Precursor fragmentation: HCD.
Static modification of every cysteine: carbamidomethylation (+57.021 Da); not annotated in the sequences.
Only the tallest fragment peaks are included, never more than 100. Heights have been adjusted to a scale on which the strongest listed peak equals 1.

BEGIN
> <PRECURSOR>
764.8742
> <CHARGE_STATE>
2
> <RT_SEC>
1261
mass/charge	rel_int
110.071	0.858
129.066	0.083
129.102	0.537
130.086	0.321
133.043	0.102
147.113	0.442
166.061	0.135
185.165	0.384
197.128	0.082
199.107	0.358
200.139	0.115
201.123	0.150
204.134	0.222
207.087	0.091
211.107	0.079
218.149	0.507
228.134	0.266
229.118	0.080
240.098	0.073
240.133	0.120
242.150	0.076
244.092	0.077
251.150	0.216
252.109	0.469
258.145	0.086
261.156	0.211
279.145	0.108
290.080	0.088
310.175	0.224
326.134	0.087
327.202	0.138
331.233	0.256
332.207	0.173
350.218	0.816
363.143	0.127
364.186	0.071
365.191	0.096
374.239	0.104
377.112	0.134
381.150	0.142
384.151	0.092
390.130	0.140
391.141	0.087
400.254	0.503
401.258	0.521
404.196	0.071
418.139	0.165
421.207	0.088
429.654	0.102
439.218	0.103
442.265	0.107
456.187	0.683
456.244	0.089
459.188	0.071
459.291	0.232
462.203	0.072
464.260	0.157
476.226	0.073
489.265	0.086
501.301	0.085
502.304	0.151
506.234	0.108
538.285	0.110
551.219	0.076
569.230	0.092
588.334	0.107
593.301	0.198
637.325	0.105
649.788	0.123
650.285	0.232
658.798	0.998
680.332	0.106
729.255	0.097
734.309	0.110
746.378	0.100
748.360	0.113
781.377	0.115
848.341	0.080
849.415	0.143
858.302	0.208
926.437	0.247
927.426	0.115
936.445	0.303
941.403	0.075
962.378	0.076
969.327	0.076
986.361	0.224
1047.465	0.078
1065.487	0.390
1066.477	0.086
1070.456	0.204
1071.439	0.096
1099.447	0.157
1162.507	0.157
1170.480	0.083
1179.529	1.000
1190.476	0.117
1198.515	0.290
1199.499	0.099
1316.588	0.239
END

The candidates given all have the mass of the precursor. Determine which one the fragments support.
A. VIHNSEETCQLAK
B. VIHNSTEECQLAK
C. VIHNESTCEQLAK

C (VIHNESTCEQLAK).

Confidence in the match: firm
Ion assignments: [(110.071, "immonium H"), (129.102, "y1-H2O"), (130.086, "y1-NH3"), (133.043, "immonium C(cam)"), (147.113, "y1"), (185.165, "a2"), (200.139, "y2-H2O"), (201.123, "y2-NH3"), (218.149, "y2"), (242.150, "internal-QL"), (244.092, "internal-NE"), (251.150, "internal-IH"), (252.109, "internal-HN"), (290.080, "internal-CE"), (331.233, "y3"), (332.207, "b3-H2O"), (350.218, "b3"), (363.143, "internal-HNE-H2O"), (365.191, "internal-IHN"), (381.150, "internal-HNE"), (418.139, "internal-CEQ"), (442.265, "y4-NH3"), (459.291, "y4"), (462.203, "b8-H2O 2+"), (464.260, "b4"), (588.334, "y5"), (593.301, "b5"), (649.788, "y11-H2O 2+"), (650.285, "y11-NH3 2+"), (658.798, "y11 2+"), (680.332, "b6"), (748.360, "y6"), (781.377, "b7"), (849.415, "y7"), (936.445, "y8"), (1065.487, "y9"), (1070.456, "b9"), (1162.507, "y10-NH3"), (1179.529, "y10"), (1198.515, "b10"), (1316.588, "y11")]